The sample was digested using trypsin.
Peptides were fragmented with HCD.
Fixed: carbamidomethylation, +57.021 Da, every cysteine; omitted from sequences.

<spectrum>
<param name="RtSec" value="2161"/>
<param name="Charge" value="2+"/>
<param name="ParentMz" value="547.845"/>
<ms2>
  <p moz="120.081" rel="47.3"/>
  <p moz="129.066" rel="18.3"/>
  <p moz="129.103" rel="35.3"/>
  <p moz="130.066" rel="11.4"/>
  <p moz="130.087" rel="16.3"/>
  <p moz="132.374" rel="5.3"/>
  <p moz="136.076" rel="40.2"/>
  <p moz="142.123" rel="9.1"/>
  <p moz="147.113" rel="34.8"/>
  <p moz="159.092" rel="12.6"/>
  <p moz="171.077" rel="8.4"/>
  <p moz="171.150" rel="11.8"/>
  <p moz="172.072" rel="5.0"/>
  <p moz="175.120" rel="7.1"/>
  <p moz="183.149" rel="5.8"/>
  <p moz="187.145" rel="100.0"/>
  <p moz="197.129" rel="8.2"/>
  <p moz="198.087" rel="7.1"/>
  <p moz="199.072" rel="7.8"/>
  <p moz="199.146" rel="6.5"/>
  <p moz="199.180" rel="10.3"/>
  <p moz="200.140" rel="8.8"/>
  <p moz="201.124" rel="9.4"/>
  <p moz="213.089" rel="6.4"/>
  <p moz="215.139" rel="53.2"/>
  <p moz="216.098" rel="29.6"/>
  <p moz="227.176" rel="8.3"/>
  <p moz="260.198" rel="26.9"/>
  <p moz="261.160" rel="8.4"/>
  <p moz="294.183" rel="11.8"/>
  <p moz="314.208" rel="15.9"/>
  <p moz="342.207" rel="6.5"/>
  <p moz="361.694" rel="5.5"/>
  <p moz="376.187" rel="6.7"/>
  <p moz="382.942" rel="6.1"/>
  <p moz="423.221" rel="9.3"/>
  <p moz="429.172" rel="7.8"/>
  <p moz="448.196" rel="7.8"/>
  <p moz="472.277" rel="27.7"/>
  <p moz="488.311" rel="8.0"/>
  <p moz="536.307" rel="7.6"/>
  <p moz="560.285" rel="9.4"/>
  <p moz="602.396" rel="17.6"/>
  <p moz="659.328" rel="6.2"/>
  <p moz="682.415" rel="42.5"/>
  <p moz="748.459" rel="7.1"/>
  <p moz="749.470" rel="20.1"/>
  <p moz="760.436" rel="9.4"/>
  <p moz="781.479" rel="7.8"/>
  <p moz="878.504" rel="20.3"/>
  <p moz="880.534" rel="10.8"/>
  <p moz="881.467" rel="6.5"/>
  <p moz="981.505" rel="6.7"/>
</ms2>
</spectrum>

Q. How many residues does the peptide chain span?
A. A total of 10 residues.

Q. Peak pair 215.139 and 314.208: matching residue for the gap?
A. The two peaks differ by 99.069; this matches valine (V), residue mass 99.068.

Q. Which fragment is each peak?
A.
147.113: y1 +K
260.198: y2 +I
472.277: y4 +PD
682.415: y6 +PL
781.479: y7 +V
215.139: b2 +TI
314.208: b3 +V
129.103: y1-H2O
130.087: y1-NH3
488.311: y9-H2O^2
197.129: b2-H2O
187.145: a2
213.089: internal PD
423.221: internal PLPD
536.307: internal PLPDI

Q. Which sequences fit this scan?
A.
1) TIVVPLPDIK, 99%

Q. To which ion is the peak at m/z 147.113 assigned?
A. The ion observed at m/z 147.113 is y1. It represents the last residue (K), charge 1+.

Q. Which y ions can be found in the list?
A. y1, y2, y4, y6 and y7.

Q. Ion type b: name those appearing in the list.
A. b2 and b3.

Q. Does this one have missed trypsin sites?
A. No missed cleavages.